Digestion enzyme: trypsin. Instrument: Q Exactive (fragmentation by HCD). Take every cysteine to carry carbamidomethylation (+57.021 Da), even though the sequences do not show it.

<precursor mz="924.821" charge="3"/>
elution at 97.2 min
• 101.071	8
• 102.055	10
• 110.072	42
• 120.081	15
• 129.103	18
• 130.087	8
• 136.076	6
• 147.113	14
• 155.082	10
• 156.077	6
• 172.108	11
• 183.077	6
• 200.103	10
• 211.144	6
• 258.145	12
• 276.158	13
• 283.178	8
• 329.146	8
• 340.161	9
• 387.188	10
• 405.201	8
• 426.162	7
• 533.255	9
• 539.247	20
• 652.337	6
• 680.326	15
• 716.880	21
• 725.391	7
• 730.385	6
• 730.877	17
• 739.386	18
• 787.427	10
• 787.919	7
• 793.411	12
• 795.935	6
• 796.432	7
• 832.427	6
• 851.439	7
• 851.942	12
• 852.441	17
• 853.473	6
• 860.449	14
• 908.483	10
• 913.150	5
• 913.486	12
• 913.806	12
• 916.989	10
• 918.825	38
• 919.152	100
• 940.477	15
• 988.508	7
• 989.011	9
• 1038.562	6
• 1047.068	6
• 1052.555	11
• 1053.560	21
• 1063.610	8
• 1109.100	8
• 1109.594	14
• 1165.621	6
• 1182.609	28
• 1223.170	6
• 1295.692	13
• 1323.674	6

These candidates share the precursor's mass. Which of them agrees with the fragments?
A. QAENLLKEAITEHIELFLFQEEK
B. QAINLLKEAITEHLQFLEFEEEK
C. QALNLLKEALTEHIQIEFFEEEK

A

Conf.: 99%
Fragment assignments: 919.152 = prec-NH3+++, 110.072 = immonium H, 918.825 = prec-H2O+++, 1182.609 = y9, 1053.560 = y8, 716.880 = y11++, 539.247 = b5-NH3, 739.386 = b13++, 129.103 = y1-H2O, 730.877 = b13-NH3++, 852.441 = b15-NH3++ 13C, 120.081 = immonium F, 940.477 = y7, 680.326 = y5, 1109.594 = y18++ 13C, 860.449 = b15++, 147.113 = y1, 276.158 = y2, 1295.692 = y10, 851.942 = b15-NH3++, 793.411 = y6, 258.145 = y2-H2O, 1052.555 = y17++, 172.108 = a2, 787.427 = b14-NH3++, 200.103 = b2, 908.483 = b8-H2O, 916.989 = b16++, 387.188 = y3-H2O, 102.055 = immonium E, 989.011 = y16++ 13C, 533.255 = y4, 101.071 = a1, 329.146 = b3, 1109.100 = y18++, 405.201 = y3, 130.087 = y1-NH3, 796.432 = b14++ 13C, 851.439 = b15-H2O++, 426.162 = b4-NH3, 988.508 = y16++, 183.077 = b2-NH3, 1323.674 = b12-NH3, 795.935 = b14++, 730.385 = b13-H2O++, 652.337 = b6-NH3, 1038.562 = b18-NH3++, 1047.068 = b18++